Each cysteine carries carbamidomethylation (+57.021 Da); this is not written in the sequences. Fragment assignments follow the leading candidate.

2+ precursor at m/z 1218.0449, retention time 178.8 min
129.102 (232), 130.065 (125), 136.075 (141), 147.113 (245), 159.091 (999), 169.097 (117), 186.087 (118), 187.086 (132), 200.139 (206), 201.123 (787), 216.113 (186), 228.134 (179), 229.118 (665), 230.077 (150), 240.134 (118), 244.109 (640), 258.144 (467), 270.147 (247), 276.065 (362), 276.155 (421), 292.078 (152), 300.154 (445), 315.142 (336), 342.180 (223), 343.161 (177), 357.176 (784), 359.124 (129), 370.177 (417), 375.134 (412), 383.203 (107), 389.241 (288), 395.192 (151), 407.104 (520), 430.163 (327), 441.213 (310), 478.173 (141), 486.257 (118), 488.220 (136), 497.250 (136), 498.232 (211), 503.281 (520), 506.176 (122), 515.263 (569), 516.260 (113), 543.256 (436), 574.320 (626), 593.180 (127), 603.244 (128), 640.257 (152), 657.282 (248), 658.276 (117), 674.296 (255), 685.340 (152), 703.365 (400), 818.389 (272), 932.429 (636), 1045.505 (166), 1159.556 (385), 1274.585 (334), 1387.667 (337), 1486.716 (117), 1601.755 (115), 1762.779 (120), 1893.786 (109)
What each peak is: 147.113 = y1, 276.155 = y2, 389.241 = y3, 503.281 = y4, 574.320 = y5, 703.365 = y6, 818.389 = y7, 932.429 = y8, 1045.505 = y9, 1159.556 = y10, 1274.585 = y11, 1387.667 = y12, 1601.755 = y14, 229.118 = b2, 300.154 = b3, 357.176 = b4, 543.256 = b5, 674.296 = b6, 129.102 = y1-H2O, 258.144 = y2-H2O, 486.257 = y4-NH3, 201.123 = a2, 515.263 = a5, 186.087 = AN internal, 200.139 = NI-CO internal, 216.113 = GW-CO internal, 228.134 = NI internal, 230.077 = DN internal, 244.109 = GW internal, 276.065 = CD internal, 292.078 = MC internal, 315.142 = AGW internal, 343.161 = LDN internal, 375.134 = CDV internal, 407.104 = MCD internal, 506.176 = MCDV internal, 593.180 = WMCD internal, 159.091 = imm. W
Candidates:
#1 DLAGWMCDVLDNINDEANIEK: 0.99
PTMs: only the fixed ones
Calculated monoisotopic mass: 2434.0781 Da
Matched intensity: 76%
Bond coverage: 18 of 20
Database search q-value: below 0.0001
Source protein: Serine hydroxymethyltransferase (glyA, B4EZV5)
Taxon: Proteus mirabilis
Order taken from the database: D1-L2, D8-V9

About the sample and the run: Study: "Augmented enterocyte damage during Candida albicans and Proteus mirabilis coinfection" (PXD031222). The study's record names Candida albicans and Proteus mirabilis HI4320. Experimental condition: strain: HI4320; medium: KBM cell culture medium; treatment: none (unconditioned medium); time: 5 h. Cleaved with trypsin. Instrument: Q Exactive HF.